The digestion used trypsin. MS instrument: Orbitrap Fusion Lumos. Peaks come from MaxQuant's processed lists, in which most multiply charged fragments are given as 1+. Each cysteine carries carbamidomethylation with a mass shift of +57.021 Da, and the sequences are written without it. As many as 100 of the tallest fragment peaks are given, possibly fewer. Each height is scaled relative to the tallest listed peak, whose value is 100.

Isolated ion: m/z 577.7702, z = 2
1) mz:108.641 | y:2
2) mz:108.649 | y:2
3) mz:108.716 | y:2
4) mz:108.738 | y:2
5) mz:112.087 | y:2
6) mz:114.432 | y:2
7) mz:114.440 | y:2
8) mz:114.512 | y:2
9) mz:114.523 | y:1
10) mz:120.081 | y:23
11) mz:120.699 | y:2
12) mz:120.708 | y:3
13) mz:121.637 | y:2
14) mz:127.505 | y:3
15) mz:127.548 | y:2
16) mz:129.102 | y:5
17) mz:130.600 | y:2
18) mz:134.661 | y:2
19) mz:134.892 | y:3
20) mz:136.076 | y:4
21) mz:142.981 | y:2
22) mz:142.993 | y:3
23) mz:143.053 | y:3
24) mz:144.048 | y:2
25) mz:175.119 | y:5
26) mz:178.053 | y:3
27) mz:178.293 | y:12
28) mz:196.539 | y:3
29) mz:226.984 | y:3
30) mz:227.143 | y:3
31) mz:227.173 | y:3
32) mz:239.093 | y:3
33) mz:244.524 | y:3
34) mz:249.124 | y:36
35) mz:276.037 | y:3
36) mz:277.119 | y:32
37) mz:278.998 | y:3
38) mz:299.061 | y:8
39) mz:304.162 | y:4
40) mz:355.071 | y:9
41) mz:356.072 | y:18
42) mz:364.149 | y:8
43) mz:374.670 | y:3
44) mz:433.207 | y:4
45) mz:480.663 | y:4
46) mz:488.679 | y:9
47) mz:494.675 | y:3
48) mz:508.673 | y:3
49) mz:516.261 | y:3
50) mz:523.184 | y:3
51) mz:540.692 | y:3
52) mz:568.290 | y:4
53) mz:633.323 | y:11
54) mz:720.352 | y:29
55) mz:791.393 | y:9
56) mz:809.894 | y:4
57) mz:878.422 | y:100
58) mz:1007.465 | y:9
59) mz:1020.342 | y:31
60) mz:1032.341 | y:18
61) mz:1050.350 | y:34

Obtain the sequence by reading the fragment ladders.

The precursor appears at m/z 577.7702 with charge 2+; its neutral mass is 1153.526 Da.

y series, reading in from the C-terminus, initial value water plus a proton (19.018):
y1 175.119: +156.101 = R
y2 304.162: +129.043 = E
y3 433.207: +129.045 = E
y5 633.323: +200.116 = a gap that fits L/I + S, or T + V (order open)
y6 720.352: +87.029 = S
y7 791.393: +71.041 = A
y8 878.422: +87.029 = S
y9 1007.465: +129.043 = E
What remains between the final y ion and the whole peptide (MH+)? 147.07 = F

For the b series, read from the N-terminus and start from a proton (1.007):
b2 277.119: +276.112 = a gap that fits E + F (order open)
b3 364.149: +87.030 = S

Together the steps give FESAS<200.116>EER, with each open stretch written as its mass.

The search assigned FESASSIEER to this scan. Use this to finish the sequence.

Gap 200.116 -> SI (200.116)
Peptide mass: 1153.525 Da (calculated).

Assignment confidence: 99%
What each peak is: y1 (175.12); y2 (304.16); y3 (433.21); y5 (633.32); y6 (720.35); y7 (791.39); y8 (878.42); y9 (1007.47); b2 (277.12); b3 (364.15); a2 (249.12); imm. R-NH3 (112.09); imm. F (120.08)